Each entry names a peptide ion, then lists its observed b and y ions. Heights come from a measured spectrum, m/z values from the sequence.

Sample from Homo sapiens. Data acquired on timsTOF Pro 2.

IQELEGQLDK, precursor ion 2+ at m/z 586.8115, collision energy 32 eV
375.224 [61%] "y3"
484.277 [94%] "b4"
503.282 [73%] "y4"
560.304 [55%] "y5"
670.341 [36%] "b6"
689.346 [85%] "y6"
802.430 [33%] "y7"
931.473 [100%] "y8"
1059.532 [29%] "y9"

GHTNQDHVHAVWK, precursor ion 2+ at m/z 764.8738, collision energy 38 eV
333.192 [84%] "y2"
410.178 [78%] "b4"
503.298 [25%] "y4"
538.237 [79%] "b5"
640.357 [100%] "y5"
653.264 [34%] "b6"
790.323 [90%] "b7"
1026.450 [53%] "b9"
1233.612 [26%] "y10"
1334.660 [70%] "y11"

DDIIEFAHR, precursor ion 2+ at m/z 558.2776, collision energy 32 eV
312.178 [35%] "y2"
344.145 [23%] "b3"
383.215 [18%] "y3"
457.229 [27%] "b4"
530.283 [37%] "y4"
586.272 [23%] "b5"
659.326 [98%] "y5"
772.410 [100%] "y6"
885.494 [25%] "y7"

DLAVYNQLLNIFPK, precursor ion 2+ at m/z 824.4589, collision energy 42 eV
229.118 [60%] "b2"
300.155 [29%] "b3"
391.234 [69%] "y3"
399.224 [100%] "b4"
504.318 [11%] "y4"
562.287 [31%] "b5"
618.361 [37%] "y5"
731.445 [53%] "y6"
844.529 [26%] "y7"
917.473 [28%] "b8"
972.588 [29%] "y8"
1030.557 [41%] "b9"
1086.631 [26%] "y9"
1249.694 [42%] "y10"
1348.762 [23%] "y11"

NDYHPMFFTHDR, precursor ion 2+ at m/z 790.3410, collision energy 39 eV
393.140 [100%] "b3"
530.199 [28%] "b4"
675.321 [48%] "y5"
822.389 [36%] "y6"
905.361 [29%] "b7"
953.430 [52%] "y7"
1050.483 [32%] "y8"
1052.429 [51%] "b8"
1153.477 [60%] "b9"
1187.542 [46%] "y9"
1405.563 [39%] "b11"